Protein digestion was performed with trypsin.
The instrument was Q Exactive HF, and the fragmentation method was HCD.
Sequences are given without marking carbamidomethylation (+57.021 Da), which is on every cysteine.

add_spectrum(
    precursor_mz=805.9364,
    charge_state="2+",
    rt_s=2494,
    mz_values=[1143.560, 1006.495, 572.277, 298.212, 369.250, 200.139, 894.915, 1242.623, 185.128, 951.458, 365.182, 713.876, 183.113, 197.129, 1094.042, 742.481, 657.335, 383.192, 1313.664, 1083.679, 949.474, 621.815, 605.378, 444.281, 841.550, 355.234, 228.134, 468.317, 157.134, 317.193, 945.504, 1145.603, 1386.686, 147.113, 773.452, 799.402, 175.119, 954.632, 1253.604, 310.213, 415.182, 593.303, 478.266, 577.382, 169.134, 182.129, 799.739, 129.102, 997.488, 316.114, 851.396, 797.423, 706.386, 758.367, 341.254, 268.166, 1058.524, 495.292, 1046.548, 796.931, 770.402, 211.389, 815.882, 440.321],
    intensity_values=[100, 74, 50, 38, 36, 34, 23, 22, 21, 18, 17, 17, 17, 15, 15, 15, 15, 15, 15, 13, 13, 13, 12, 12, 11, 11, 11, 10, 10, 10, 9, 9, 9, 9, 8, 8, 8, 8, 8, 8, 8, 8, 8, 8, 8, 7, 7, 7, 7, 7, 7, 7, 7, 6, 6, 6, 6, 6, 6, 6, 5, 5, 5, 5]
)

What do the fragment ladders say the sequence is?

Precursor m/z 805.9364, charge 2+, neutral mass 1609.858 Da.

In the y series, reading runs from the C-terminus and begins at water plus a proton (19.018):
y1 175.119: +156.101 = R
y3 317.193: +142.074 = perhaps A + A
y5 593.303: +276.110 = a gap that could be E + F
y6 706.386: +113.083 = L/I
y8 949.474: +243.088 = a gap that could be D + Q, or E + N, or G + W
y9 1006.495: +57.021 = G
y10 1143.560: +137.065 = H
y11 1242.623: +99.063 = V
y12 1313.664: +71.041 = A
From the last y ion up to MH+: 297.20 = an unassigned stretch

b fragments, read from the N-terminus, starting with one proton (1.007):
b2 185.128: +184.121 = a gap that could be A + L/I
b3 298.212: +113.084 = L/I
b4 369.250: +71.038 = A
b5 468.317: +99.067 = V
b6 605.378: +137.061 = H

Combined: [184.121]LAVHG[243.088]L[276.110][142.074]R. These steps give only the mass of each gap. Each L may be isoleucine.

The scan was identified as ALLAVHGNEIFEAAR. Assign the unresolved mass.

AL weighs 184.121, for the gap of 184.121.
NE weighs 243.086, for the gap of 243.088.
FE weighs 276.111, for the gap of 276.110.
AA weighs 142.074, for the gap of 142.074.
Calculated mass 1609.858 Da; observed 1609.858 Da.

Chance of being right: 99%
Fragment annotation: {"157.134": "a2", "175.119": "y1", "185.128": "b2", "298.212": "b3", "317.193": "y3", "341.254": "a4", "369.250": "b4", "440.321": "a5", "468.317": "b5", "572.277": "y10(2+)", "577.382": "a6", "593.303": "y5", "605.378": "b6", "621.815": "y11(2+)", "657.335": "y12(2+)", "706.386": "y6", "713.876": "y13(2+)", "796.931": "p-H2O(2+)", "797.423": "p-NH3(2+)", "949.474": "y8", "1006.495": "y9", "1143.560": "y10", "1242.623": "y11", "1313.664": "y12"}
Probably co-isolated: VGEEIEIVGIKPTVK (2+), giving y1 147.113, b4 415.182, y4 444.281, y7 742.481, y8 841.550, y9 954.632, y10 1083.679